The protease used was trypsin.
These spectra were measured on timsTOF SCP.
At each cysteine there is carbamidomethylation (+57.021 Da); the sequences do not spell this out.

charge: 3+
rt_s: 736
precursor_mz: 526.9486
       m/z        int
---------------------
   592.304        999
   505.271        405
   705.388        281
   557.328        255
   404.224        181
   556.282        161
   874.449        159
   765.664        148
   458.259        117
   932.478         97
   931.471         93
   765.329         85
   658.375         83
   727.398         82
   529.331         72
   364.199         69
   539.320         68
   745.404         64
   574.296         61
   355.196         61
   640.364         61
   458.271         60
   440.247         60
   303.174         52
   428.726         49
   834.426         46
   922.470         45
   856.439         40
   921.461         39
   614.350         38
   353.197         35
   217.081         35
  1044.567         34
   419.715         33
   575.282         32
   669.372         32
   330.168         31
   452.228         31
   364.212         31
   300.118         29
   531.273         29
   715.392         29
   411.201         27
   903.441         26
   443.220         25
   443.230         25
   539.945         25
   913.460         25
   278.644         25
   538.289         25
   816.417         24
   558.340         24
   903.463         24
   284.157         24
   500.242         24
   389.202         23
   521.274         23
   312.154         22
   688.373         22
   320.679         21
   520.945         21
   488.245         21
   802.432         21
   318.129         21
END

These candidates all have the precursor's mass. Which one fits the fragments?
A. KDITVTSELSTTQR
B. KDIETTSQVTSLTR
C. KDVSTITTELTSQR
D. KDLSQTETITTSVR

Select A (KDITVTSELSTTQR). Count of matched b and y ions: 13 for A, 2 for B, 5 for C and 2 for D.

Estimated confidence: 0.99
Fragment assignments:
m/z 303.174: y2
m/z 404.224: y3
m/z 505.271: y4
m/z 592.304: y5
m/z 705.388: y6
m/z 353.197: y6^2+
m/z 834.426: y7
m/z 921.461: y8
m/z 458.259: b4
m/z 557.328: b5
m/z 658.375: b6
m/z 745.404: b7
m/z 874.449: b8
m/z 488.245: y4-NH3
m/z 574.296: y5-H2O
m/z 575.282: y5-NH3
m/z 816.417: y7-H2O
m/z 452.228: y8-H2O^2+
m/z 440.247: b4-H2O
m/z 539.320: b5-H2O
m/z 640.364: b6-H2O
m/z 727.398: b7-H2O
m/z 364.199: b7-H2O^2+
m/z 856.439: b8-H2O
m/z 428.726: b8-H2O^2+
m/z 529.331: a5
m/z 520.945: precursor-H2O^3+
m/z 521.274: precursor-NH3^3+
m/z 217.081: internal SE
m/z 300.118: internal TSE-H2O
m/z 312.154: internal DIT-H2O
m/z 318.129: internal TSE
m/z 330.168: internal DIT
m/z 389.202: internal TVTS
m/z 922.470: y8 isotope